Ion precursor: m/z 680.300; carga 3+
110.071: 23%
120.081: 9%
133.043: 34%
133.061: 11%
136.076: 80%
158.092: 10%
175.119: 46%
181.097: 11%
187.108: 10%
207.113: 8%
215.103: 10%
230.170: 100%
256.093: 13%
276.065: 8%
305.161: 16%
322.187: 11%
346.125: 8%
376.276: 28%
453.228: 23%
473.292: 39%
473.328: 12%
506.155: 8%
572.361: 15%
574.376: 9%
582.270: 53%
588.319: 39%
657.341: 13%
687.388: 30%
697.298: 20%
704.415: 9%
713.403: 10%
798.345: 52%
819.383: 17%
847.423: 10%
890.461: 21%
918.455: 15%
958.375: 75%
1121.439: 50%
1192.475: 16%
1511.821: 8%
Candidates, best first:
- VDK(tmt)DC(cam)AYC(cam)TDEMFR, very high, 99%
PTMs: a TMT 6/10/11-plex tag on K3, carbamidomethylation on C5 and carbamidomethylation on C8 | Chemical formula: C82[13C]4H132N21[15N]O29S3 | Monoisotopic mass: 2037.8797 Da | Intensity explained: 82% | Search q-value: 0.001 | Source protein: Integrin beta-4 (ITGB4, P16144) | Residues: 44-57 | Species: Homo sapiens | Order not shown by the fragments: V1-D2
What each peak is: 230.170 is whole tag, 136.076 is imm Y, 958.375 is y7, 582.270 is y4, 798.345 is y6, 1121.439 is y8, 175.119 is y1, 588.319 is int(DK(tmt)D), 473.292 is int(DK(tmt)), 133.043 is imm C(cam), 687.388 is b4, 453.228 is y3, 890.461 is a6, 697.298 is y5, 305.161 is y2-NH3, 1192.475 is y9, 572.361 is b3, 918.455 is b6, 322.187 is y2, 158.092 is y1-NH3, 215.103 is b2, 187.108 is a2, 847.423 is b5, 120.081 is imm F, 346.125 is int(TDE), 506.155 is int(C(cam)TDE), 276.065 is int(DC(cam))

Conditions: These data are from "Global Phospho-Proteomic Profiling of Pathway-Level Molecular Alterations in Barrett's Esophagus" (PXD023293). Sample origin: Homo sapiens. Recorded for this sample: material: esophageal biopsy; multiplexed: Barrett's esophagus, paired adjacent normal and non-Barrett's control biopsies. Proteolysis was carried out with trypsin. Analysis was carried out on Q Exactive HF-X. Peaks come from MaxQuant's processed lists, in which most multiply charged fragments are given as 1+.